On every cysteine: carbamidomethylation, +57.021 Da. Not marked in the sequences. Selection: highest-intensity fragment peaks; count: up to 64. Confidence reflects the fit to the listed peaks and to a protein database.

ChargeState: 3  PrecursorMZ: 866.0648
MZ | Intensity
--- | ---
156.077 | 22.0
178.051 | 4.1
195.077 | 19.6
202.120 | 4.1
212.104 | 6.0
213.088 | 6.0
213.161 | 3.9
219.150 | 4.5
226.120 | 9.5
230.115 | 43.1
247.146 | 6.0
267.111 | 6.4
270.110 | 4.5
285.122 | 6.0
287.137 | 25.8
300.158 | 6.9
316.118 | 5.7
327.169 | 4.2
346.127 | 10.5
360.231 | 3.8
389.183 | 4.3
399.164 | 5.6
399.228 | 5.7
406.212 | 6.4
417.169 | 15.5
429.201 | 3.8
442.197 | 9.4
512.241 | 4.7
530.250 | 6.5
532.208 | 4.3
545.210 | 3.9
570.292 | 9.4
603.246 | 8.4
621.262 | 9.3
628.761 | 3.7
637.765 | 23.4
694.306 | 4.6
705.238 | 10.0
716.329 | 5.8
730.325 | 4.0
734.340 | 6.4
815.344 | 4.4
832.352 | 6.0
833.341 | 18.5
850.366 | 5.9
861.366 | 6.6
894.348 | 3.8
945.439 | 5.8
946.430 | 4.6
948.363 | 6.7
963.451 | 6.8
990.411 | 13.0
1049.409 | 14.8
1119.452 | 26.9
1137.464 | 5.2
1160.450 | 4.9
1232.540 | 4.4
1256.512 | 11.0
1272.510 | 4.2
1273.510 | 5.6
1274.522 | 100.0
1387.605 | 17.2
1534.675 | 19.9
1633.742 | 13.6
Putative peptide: TQGFTEDAIVFLPQTDKCMEEH
Estimated confidence: 99%
Lower-ranked matches: -
Modified residues: only the fixed ones
Chemical formula: C112H170N28O39S2
Calculated monoisotopic mass: 2595.1621 Da
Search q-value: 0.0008
Protein: Prostaglandin-H2 D-isomerase (PTGDS, A0A6J2EY39)
Residues: 169-190
Neutral mass: 2595.173 Da
Ions assigned:
1274.522 → y10+
230.115 → b2+
287.137 → b3+
637.765 → y10++
156.077 → y1+
1534.675 → y12+
833.341 → y6+
1387.605 → y11+
417.169 → y6++
1049.409 → y8+
1633.742 → y13+
1256.512 → y10-H2O+
346.127 → internal TED
705.238 → y5+
226.120 → internal PQ
570.292 → internal PQTDK
442.197 → internal PQTD
300.158 → internal DAI
963.451 → b9+
948.363 → y7+
267.111 → y2-H2O+
247.146 → internal VF
832.352 → b8-H2O+
213.088 → b2-NH3+
285.122 → y2+
212.104 → b2-H2O+
850.366 → b8+
945.439 → b9-H2O+
316.118 → internal EDA
399.228 → internal DAIV
1160.450 → y9-NH3+
694.306 → y11++
946.430 → b9-NH3+
219.150 → internal VF-CO
270.110 → b3-NH3+
327.169 → internal PQT
202.120 → a2+
730.325 → internal PQTDKC
213.161 → internal IV
545.210 → y4+
360.231 → internal IVF
429.201 → internal EDAI
628.761 → y10-H2O++

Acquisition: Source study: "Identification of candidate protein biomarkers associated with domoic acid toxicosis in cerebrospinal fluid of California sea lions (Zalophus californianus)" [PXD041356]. Taxonomy: Zalophus californianus. Experimental condition: material: cerebrospinal fluid; setting: stranded animals in rehabilitation, collected post-mortem. The enzyme used for digestion was trypsin. These spectra were measured on Orbitrap Fusion Lumos.